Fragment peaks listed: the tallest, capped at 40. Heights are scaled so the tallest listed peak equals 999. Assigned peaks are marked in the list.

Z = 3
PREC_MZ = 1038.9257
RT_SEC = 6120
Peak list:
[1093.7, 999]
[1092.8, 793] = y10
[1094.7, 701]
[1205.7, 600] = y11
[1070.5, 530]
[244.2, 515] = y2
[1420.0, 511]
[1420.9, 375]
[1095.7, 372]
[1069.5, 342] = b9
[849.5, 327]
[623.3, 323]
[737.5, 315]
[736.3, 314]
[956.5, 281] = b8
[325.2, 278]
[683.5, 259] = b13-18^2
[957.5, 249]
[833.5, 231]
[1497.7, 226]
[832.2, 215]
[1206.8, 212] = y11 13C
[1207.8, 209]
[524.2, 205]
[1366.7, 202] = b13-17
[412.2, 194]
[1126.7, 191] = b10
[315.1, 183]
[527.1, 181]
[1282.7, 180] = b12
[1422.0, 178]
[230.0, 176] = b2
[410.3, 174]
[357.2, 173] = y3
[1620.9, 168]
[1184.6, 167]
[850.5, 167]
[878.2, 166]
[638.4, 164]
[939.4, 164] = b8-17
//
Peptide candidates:
1. NDEELNKLLGGVTIAQGGVLPNIQAVLLPK at M+1 - 65%
2. NDEELNKLLGGVTIAQGGVLPN(deam)IQAVLLPK - 10%
3. NDEELNKLLGGVTIAQGGVLPNIQ(deam)AVLLPK - 5%

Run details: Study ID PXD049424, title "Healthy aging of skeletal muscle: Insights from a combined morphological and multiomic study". The sample under study is from Homo sapiens. Cryosections lysed in SDS buffer with sonication, reduced (TCEP), alkylated (IAA), S-Trap trypsin digestion; nano-LC C18 120 min gradient, DIA acquisition on Orbitrap with iRT standards; MaxQuant library-based LFQ. Recorded for this sample: material: skeletal muscle biopsy; clinical group: healthy (no neuromuscular disorder); extract: whole tissue protein lysate, tryptic digest. Digest: trypsin. The measurements used Orbitrap Fusion Lumos as the mass spectrometer and HCD for fragmentation. Fragment tolerance: 0.5 m/z.